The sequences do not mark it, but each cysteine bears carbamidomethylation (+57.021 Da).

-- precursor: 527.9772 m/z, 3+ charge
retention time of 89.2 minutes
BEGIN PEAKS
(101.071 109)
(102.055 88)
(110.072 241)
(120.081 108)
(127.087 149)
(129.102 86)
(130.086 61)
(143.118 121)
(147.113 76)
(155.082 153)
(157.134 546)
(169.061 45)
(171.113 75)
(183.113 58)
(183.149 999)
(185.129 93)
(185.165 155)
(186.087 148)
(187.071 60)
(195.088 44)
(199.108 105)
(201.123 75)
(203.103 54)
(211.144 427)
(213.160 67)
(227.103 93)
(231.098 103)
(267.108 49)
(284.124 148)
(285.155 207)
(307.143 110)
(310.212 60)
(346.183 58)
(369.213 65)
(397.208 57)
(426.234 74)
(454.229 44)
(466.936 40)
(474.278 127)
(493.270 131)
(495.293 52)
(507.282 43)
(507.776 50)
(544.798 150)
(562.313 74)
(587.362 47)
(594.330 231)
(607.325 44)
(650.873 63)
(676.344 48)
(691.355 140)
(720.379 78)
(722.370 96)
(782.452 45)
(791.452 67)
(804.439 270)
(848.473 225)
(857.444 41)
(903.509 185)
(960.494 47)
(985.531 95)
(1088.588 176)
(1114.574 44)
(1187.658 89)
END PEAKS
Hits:
  AIPIVGQVLERVCK 99%
Molecular formula: C70H124N20O19S | Theoretical neutral mass: 1580.9072 Da | Explained intensity: 38% | Backbone bonds with an ion: 10 of 13 | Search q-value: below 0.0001 | Source protein: Microsomal triglyceride transfer protein large subunit (Mttp, O08601) | Protein's organism: Mus musculus | Order not fixed by the main ion series: A1-I2, G6-Q7, R11-V12
What each peak is: 147.113 y1; 307.143 y2; 562.313 y4; 691.355 y5; 346.183 y5^2; 804.439 y6; 903.509 y7; 1088.588 y9; 544.798 y9^2; 1187.658 y10; 594.330 y10^2; 650.873 y11^2; 185.129 b2; 129.102 y1-H2O; 130.086 y1-NH3; 507.282 y8-H2O^2; 507.776 y8-NH3^2; 157.134 a2; 285.155 int. VGQ; 310.212 int. PIV; 495.293 int. PIVGQ; 101.071 immonium Q; 102.055 immonium E
Apparently also in the isolation window: IGPEGLVTEVEHGGFLGNRK/4 at m/z 528.03, with 171.113 b2; 397.208 b4; 454.229 b5; 474.278 y4; 587.362 y5; 791.452 y7; 848.473 y8; 985.531 y9; 1114.574 y10

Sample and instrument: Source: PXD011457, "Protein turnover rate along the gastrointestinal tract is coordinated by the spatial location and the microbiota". The sample derives from Mus musculus. Recorded for this sample: fraction: SAX fraction pH 3. Digestion was done with trypsin. Note that fragmentation was by HCD.